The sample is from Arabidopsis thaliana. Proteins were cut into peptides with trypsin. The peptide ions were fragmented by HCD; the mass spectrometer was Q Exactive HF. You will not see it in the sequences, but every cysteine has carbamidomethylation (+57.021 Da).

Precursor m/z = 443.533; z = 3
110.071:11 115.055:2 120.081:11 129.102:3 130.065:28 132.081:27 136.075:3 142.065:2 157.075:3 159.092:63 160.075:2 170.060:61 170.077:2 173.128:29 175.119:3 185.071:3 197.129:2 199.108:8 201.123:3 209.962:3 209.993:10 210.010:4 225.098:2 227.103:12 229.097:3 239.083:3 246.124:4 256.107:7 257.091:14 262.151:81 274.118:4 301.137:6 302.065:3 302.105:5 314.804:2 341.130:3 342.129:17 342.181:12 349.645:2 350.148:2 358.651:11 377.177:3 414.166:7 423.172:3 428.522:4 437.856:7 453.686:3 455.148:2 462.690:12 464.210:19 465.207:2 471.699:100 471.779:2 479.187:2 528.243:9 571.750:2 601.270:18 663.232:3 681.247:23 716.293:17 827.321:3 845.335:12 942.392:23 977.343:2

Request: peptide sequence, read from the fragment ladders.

Precursor at m/z 443.533 and 3+, hence neutral mass 1327.577 Da.

y series | from C-terminus | start H2O + H+ (19.018):
y1 175.119: +156.101 = R
y2 262.151: +87.032 = S
y3 377.177: +115.026 = D
y4 464.210: +87.033 = S
y5 601.270: +137.060 = H
y6 716.293: +115.023 = D
y7 845.335: +129.042 = E
y8 942.392: +97.057 = P
Intact peptide (MH+) less the final y ion: 386.19 = a stretch that the mass alone does not identify

That gives [386.19]PEDHSDSR; these steps do not settle the rest.

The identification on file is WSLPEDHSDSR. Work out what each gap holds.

Gap 386.19 -> WSL (386.195)
Calculated mass 1327.579 Da; observed 1327.577 Da.

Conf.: 99%
Explained peaks: immonium H (110.071); immonium W (159.092); internal-SL-28 (173.128); y1 (175.119); internal-PE-28 (199.108); internal-SL (201.123); internal-HS (225.098); internal-PE (227.103); a2 (246.124); b2-18 (256.107); y2 (262.151); b2 (274.118); y5^2 (301.137); y8^3 (314.804); internal-PED (342.129); y6-18^2 (349.645); y6^2 (358.651); y3 (377.177); y7-18^2 (414.166); y7^2 (423.172); parent-17^3 (437.856); y8-18^2 (462.690); y4 (464.210); y8^2 (471.699); internal-PEDH (479.187); y9^2 (528.243); y10^2 (571.750); y5 (601.270); internal-PEDHSD (681.247); y6 (716.293); y7-18 (827.321); y7 (845.335); y8 (942.392)